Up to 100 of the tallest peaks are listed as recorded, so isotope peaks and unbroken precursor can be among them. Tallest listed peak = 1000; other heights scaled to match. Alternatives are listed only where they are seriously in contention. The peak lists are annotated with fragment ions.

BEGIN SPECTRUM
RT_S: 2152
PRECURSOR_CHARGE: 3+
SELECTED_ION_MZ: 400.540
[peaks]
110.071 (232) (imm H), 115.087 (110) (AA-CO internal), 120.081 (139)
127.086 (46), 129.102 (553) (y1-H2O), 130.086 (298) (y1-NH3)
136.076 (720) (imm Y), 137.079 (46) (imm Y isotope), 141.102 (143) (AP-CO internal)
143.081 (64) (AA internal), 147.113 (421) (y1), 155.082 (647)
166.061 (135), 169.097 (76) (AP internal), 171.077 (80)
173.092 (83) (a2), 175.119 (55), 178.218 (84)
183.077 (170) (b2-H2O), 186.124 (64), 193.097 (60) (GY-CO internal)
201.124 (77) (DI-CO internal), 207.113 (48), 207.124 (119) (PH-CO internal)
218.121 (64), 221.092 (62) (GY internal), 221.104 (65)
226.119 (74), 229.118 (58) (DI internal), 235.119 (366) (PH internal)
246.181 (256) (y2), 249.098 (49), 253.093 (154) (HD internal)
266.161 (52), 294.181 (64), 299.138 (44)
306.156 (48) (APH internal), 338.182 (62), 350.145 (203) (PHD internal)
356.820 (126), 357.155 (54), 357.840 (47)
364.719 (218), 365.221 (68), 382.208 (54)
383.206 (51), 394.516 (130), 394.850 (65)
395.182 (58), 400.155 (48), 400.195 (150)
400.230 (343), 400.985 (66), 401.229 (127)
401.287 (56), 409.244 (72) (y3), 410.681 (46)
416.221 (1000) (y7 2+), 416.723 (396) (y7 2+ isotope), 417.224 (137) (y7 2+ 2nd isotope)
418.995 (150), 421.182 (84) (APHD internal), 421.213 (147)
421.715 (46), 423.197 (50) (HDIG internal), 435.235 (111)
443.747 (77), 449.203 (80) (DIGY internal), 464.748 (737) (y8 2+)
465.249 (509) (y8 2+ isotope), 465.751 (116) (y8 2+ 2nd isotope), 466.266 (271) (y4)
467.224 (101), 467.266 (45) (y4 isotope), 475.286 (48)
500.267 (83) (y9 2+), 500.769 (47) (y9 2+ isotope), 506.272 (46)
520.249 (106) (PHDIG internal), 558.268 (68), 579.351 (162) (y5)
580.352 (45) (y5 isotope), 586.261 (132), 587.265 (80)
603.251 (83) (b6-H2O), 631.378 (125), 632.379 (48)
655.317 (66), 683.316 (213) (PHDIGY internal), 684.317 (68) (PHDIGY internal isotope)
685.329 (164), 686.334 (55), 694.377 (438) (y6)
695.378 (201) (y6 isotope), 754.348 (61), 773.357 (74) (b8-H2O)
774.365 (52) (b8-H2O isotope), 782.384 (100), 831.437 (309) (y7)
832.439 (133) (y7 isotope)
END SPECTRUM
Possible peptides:
#1 EAAPHDIGYVK 0.99
Modifications: none
Molecular formula: C54H82N14O17
Backbone bonds with an ion: 9 of 10
From protein: N-acetyl-D-glucosamine kinase (NAGK, Q9UJ70)
Protein positions: 175-185
Measured neutral mass: 1198.598 Da
Residues whose order the peaks leave open: E1-A2

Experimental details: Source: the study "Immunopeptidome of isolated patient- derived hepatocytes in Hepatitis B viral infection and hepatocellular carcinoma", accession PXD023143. Biological source: Homo sapiens. Recorded for this sample: extract: HLA-I bound peptides (immunoprecipitation). Prep note: protease digestion skipped. Note that the data were acquired on Orbitrap Fusion Lumos with HCD fragmentation.